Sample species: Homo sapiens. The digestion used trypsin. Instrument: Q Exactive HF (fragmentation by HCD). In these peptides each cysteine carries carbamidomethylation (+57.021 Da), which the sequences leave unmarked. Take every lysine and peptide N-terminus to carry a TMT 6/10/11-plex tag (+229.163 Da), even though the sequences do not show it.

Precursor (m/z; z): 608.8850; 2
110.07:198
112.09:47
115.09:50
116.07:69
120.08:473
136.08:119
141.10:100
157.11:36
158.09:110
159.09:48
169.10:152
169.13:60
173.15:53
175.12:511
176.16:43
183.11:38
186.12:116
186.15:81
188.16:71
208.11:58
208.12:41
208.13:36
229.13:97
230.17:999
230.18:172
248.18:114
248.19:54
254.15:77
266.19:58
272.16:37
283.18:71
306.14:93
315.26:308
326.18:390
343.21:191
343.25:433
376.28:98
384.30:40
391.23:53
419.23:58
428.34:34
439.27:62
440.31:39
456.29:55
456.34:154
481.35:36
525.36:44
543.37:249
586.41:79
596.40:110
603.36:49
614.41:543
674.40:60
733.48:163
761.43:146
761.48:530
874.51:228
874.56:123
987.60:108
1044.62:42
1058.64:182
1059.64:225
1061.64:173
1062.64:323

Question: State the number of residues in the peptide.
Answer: 9 residues long.

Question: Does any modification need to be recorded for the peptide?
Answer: No, there is none to report.

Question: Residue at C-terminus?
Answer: R, that is, arginine.

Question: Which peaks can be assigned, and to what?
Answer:
175.12	y1 +R
343.21	y3 +PA
456.29	y4 +L
603.36	y5 +F
674.40	y6 +A
761.43	y7 +S
874.51	y8 +L
343.25	b1 +L
456.34	b2 +L
543.37	b3 +S
614.41	b4 +A
761.48	b5 +F
874.56	b6 +L
157.11	y1-H2O
158.09	y1-NH3
229.13	y2-NH3
326.18	y3-NH3
439.27	y4-NH3
525.36	b3-H2O
596.40	b4-H2O
315.26	a1
428.34	a2
586.41	a4
733.48	a5
141.10	internal-PA-CO
169.10	internal-PA
254.15	internal-LSA-H2O
272.16	internal-LSA
306.14	internal-SAF
419.23	internal-LSAF
112.09	imm R-NH3
120.08	imm F
230.17	whole tag

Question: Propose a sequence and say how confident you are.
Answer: LLSAFLPAR, 0.99

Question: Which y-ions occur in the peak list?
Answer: y1, y3, y4, y5, y6, y7 and y8.

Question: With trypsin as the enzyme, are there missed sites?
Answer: None were missed.

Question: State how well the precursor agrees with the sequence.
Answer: The calculated m/z comes out at 608.8844, for an error of +1.0 ppm.